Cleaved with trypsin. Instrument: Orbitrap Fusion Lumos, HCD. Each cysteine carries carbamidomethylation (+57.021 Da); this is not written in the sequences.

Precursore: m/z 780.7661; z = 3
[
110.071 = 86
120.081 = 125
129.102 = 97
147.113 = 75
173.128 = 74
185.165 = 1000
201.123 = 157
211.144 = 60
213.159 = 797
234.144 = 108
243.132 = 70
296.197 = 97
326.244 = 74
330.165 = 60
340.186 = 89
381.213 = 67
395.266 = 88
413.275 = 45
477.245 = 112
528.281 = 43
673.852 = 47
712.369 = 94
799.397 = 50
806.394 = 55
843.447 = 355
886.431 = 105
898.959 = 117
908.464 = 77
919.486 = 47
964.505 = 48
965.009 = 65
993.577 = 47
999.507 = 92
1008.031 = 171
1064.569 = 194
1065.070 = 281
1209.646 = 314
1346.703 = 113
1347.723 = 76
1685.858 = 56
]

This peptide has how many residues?
Peptide length = 21 residues.

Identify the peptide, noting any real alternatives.
IVLSLEPLEHPLISSPSFFSK
Est. probability: 99%
Other possibilities: none

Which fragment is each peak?
185.165 (a2+), 213.159 (b2+), 843.447 (y15++), 1209.646 (y11+), 1065.070 (y19++ iso1), 1064.569 (y19++), 1008.031 (y18++), 201.123 (internal LS), 120.081 (imm(F)), 898.959 (y16-H2O++), 1346.703 (y12+), 477.245 (internal PLEH), 234.144 (y2+), 886.431 (y8+), 129.102 (y1-H2O+), 712.369 (y6+), 999.507 (y9+), 340.186 (internal LEP), 395.266 (b4-H2O+), 110.071 (imm(H)), 147.113 (y1+), 173.128 (internal LS-CO), 326.244 (b3+), 243.132 (internal LE), 381.213 (y3+), 965.009 (y17++ iso1), 330.165 (internal SLE), 211.144 (internal PL), 799.397 (y7+), 964.505 (y17++), 673.852 (y12++), 413.275 (b4+), 528.281 (y4+)

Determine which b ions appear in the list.
b2, b3 and b4.

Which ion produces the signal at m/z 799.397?
The ion y7+ gives the peak at m/z 799.397; it corresponds to the last 7 residues (SPSFFSK), charge 1+.

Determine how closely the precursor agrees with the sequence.
Error -0.5 ppm vs. calculated m/z 780.7665.

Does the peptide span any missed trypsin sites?
No missed sites.